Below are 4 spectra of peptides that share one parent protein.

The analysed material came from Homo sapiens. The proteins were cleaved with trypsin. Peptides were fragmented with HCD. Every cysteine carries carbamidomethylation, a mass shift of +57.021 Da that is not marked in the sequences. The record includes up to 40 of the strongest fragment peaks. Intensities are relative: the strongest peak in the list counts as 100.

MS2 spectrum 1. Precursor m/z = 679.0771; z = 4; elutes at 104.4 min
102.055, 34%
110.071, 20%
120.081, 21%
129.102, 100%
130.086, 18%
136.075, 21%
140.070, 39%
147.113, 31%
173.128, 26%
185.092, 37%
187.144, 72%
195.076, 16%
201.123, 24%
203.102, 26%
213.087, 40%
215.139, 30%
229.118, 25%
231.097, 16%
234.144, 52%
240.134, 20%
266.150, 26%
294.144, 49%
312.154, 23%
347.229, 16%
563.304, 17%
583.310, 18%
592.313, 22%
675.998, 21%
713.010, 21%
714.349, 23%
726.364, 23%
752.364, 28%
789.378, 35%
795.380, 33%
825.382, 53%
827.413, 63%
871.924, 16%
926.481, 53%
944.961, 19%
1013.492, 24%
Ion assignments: y1 at 147.11, y2 at 234.14, y3 at 347.23, y5 at 563.30, y6 at 726.36, y7 at 827.41, y8 at 926.48, y10(2+) at 592.31, y12(2+) at 714.35, y16(2+) at 944.96, y17(2+) at 1013.49, y17(3+) at 676.00, y19(3+) at 752.36, y20(3+) at 795.38, b2 at 231.10, y1-H2O at 129.10, y1-NH3 at 130.09, y10-H2O(2+) at 583.31, b2-H2O at 213.09, b3-H2O at 312.15, a1 at 102.06, a2 at 203.10, internal TV-CO at 173.13, internal TV at 201.12, internal VE at 229.12, immonium H at 110.07, immonium F at 120.08, immonium Y at 136.08
Sequence: ETVETQHFNSIEDEKVTYSEISK
Certainty: 99%

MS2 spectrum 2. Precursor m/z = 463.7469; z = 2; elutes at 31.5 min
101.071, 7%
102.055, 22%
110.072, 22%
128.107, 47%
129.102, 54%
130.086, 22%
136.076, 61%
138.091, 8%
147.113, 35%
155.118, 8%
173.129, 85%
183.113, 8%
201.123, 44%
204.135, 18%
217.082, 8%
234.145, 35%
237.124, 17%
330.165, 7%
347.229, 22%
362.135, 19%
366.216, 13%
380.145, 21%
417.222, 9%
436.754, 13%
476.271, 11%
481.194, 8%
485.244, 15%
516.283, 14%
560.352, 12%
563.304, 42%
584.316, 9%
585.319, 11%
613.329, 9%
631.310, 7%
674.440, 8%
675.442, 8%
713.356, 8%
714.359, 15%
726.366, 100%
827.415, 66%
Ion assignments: y1 at 147.11, y2 at 234.15, y3 at 347.23, y4 at 476.27, y5 at 563.30, y6 at 726.37, y7 at 827.42, b2 at 201.12, y1-H2O at 129.10, y1-NH3 at 130.09, b2-H2O at 183.11, a2 at 173.13, internal SE at 217.08, internal SEI at 330.17, internal YSE-H2O at 362.14, internal YSE at 380.15, internal TYSE at 481.19, immonium E at 102.06, immonium Y at 136.08
Sequence: VTYSEISK
Certainty: 99%
Further peaks fit a co-eluting peptide: RQAEVELASRVK [z=3] - b4 at 485.24, y5 at 560.35, b5 at 584.32, b6 at 713.36

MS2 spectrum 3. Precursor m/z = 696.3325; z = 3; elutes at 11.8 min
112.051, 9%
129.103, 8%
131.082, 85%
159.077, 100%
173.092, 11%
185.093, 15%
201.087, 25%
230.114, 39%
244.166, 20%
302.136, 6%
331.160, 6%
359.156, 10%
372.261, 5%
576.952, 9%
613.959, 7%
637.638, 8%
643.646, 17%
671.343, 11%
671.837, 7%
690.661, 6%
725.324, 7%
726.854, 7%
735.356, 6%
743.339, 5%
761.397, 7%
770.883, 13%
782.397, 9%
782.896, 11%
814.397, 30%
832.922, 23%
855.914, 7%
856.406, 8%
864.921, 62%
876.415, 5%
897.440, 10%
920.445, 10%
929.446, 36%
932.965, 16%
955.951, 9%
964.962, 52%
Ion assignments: y2 at 244.17, y3 at 372.26, y6 at 761.40, y12(2+) at 735.36, y13(2+) at 770.88, y14(2+) at 814.40, y15(2+) at 864.92, y16(2+) at 929.45, y17(2+) at 964.96, y17(3+) at 643.65, b2 at 159.08, b3 at 230.11, b4 at 359.16, y1-H2O at 129.10, y12-NH3(2+) at 726.85, y14-CH4SO(2+) at 782.40, y15-CH4SO(2+) at 832.92, y15-H2O(2+) at 855.91, y15-NH3(2+) at 856.41, y16-CH4SO(2+) at 897.44, y16-H2O(2+) at 920.45, y17-CH4SO(2+) at 932.97, y17-H2O(2+) at 955.95, a2 at 131.08, a4 at 331.16, precursor-NH3(3+) at 690.66, internal AE-CO at 173.09, internal AE at 201.09, internal AET at 302.14, y14-CH4SO(2+) isotope at 782.90
Sequence: SAAETSAQHAEKDNQM[Oxidation]KPK
Certainty: 99%

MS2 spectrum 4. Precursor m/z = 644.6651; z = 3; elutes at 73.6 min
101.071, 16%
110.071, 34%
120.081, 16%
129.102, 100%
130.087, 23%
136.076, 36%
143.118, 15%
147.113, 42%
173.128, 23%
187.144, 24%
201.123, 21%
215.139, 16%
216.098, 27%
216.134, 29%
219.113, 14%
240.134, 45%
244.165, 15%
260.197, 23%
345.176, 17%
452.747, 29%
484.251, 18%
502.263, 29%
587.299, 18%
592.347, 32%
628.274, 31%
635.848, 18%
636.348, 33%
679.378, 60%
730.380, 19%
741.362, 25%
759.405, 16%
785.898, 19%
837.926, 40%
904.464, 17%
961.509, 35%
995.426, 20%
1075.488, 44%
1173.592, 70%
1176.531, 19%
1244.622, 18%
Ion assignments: y1 at 147.11, y2 at 260.20, y5 at 592.35, y6 at 679.38, y8(2+) at 452.75, y9 at 961.51, y11 at 1173.59, y11(2+) at 587.30, y12 at 1244.62, y14(2+) at 730.38, y16(2+) at 837.93, b4 at 345.18, b8 at 759.41, y1-H2O at 129.10, y1-NH3 at 130.09, y15-NH3(2+) at 785.90, b3-H2O at 240.13, internal SI-CO at 173.13, internal SI at 201.12, internal SQ at 216.10, internal SK at 216.13, immonium Q at 101.07, immonium F at 120.08
Sequence: GSISQSKAPDGPQSGFQLK
Certainty: 99%

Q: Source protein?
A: Ankyrin-3 (ANK3, Q12955).